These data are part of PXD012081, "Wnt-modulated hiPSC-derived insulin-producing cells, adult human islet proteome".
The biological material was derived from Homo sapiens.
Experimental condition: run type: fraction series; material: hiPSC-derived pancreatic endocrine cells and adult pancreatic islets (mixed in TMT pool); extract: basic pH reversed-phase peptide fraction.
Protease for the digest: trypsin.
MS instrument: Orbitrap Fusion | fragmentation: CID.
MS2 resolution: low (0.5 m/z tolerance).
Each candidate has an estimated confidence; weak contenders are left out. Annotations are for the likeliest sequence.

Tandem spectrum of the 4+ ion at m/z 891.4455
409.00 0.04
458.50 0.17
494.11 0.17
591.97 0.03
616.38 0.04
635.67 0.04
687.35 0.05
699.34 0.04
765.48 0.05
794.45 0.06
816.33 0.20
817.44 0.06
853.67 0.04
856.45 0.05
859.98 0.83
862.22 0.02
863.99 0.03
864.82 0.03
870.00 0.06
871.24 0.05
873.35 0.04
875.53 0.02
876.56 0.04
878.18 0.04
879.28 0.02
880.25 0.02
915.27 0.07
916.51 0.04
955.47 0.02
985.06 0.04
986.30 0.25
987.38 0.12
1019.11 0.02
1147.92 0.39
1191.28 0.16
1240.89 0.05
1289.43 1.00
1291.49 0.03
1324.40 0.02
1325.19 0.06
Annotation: none
Peptide candidates: no confident match
Precursor neutral mass: 3561.753 Da